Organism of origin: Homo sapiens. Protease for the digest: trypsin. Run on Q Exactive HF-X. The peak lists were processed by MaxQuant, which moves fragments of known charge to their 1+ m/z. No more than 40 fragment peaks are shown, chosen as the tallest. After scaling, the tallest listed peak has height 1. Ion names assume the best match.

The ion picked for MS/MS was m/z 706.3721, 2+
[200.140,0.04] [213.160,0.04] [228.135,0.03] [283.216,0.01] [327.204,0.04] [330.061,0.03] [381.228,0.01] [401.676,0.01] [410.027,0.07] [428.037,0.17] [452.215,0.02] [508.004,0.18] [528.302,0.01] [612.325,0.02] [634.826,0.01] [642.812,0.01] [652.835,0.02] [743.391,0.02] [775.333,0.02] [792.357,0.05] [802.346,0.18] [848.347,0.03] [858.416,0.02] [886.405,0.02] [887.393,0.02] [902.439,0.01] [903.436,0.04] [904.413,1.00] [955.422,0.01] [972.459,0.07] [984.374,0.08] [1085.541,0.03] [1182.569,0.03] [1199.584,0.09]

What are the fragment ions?
381.228 [y3 +TEK(+4.03)], 528.302 [y4 +F], 743.391 [y6 +NT], 858.416 [y7 +D], 972.459 [y8 +N], 1085.541 [y9 +L], 1199.584 [y10 +N], 213.160 [b2 +VI], 327.204 [b3 +N], 612.325 [y5-NH3], 955.422 [y8-NH3], 1182.569 [y10-NH3]

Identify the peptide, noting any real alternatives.
VINLNDNTFTEK(+4.03)
How sure: almost certain, 99%

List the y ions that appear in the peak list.
y3, y4, y6, y7, y8, y9 and y10.

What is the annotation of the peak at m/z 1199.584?
Assignment for m/z 1199.584: y10, i.e. the last 10 residues (NLNDNTFTEK), charge 1+.

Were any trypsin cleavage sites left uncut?
There are none.

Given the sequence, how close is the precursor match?
m/z calculated: 706.3719. Resulting error: +0.3 ppm.